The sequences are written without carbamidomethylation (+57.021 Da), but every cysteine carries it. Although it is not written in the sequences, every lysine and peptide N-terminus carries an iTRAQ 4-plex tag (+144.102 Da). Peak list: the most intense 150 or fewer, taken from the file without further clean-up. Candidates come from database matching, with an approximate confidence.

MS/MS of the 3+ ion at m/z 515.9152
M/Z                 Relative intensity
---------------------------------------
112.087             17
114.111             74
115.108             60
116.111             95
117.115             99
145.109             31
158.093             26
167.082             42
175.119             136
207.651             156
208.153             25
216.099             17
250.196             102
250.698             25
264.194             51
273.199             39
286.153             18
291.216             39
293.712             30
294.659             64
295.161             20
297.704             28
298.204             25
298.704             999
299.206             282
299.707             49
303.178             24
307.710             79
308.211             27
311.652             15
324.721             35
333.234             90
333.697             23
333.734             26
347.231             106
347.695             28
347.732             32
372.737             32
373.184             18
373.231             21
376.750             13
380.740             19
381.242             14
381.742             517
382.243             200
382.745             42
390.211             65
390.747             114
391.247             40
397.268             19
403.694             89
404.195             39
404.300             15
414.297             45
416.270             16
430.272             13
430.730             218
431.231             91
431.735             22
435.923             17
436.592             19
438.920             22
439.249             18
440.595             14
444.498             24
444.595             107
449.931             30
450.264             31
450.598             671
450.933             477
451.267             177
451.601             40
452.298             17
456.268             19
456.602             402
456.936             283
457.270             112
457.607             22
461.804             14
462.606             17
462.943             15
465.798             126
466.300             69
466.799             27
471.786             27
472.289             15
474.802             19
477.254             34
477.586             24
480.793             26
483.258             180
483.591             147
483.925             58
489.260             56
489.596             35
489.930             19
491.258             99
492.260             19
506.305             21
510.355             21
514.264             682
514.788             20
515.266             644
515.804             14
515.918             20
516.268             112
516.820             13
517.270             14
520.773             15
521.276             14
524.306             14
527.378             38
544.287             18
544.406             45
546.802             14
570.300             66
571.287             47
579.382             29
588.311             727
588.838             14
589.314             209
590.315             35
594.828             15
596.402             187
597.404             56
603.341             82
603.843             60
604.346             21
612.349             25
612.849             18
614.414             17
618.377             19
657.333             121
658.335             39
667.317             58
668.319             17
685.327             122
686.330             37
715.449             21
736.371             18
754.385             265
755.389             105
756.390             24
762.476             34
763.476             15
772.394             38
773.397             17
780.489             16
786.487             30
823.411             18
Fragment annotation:
175.12  y1
303.18  y2
390.21  y3
491.26  y4
588.31  y5
294.66  y5²⁺
414.30  b2
207.65  b2²⁺
527.38  b3
264.19  b3²⁺
347.70  b4²⁺
158.09  y1-NH3
286.15  y2-NH3
373.18  y3-NH3
570.30  y5-H2O
571.29  y5-NH3
657.33  y6-H3PO4
754.39  y7-H3PO4
397.27  b2-NH3
510.36  b3-NH3
596.40  b4-H3PO4
298.70  b4-H3PO4²⁺
347.23  b5-H3PO4²⁺
430.73  b6-H3PO4²⁺
483.26  precursor-H3PO4³⁺
515.92  precursor³⁺
216.10  internal SQ
112.09  imm. R-NH3
145.11  whole tag
114.11  reporter ion
115.11  reporter ion
116.11  reporter ion
117.12  reporter ion
208.15  b2²⁺+i
295.16  y5²⁺+i
299.21  b4-H3PO4²⁺+i
299.71  b4-H3PO4²⁺+2i
347.73  b5-H3PO4²⁺+i
431.23  b6-H3PO4²⁺+i
431.74  b6-H3PO4²⁺+2i
483.59  precursor-H3PO4³⁺+i
483.93  precursor-H3PO4³⁺+2i
492.26  y4+i
589.31  y5+i
590.32  y5+2i
597.40  b4-H3PO4+i
658.34  y6-H3PO4+i
755.39  y7-H3PO4+i
756.39  y7-H3PO4+2i
Proposed peptide: LRLS[+79.9663]PS[+79.9663]PTSQR - high, 99%
PTMs: phosphorylation on S4 and phosphorylation on S6
Elemental formula: C56[13C]3H106N19[15N]O24P2
Theoretical neutral mass: 1544.7235 Da
Precursor error: +0.2 ppm
Explained intensity: 43%
Bonds covered: 8 of 10
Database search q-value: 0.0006
Source protein: Prelamin-A/C (LMNA, P02545)
Protein positions: 387-397
Taxon: Homo sapiens
Observed mass: 1544.724 Da
Residues the ladder does not order: L1-R2, P5-S6

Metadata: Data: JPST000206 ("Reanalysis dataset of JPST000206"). Species of origin: Homo sapiens. Sample details: strain: HCT116; material: cells; extract: IMAC phosphopeptide enrichment; itraq mix: metastatic clone (116, 117) and non-metastatic parent clone (114, 115). Digestion was done with trypsin. Source instrument: LTQ Orbitrap Velos.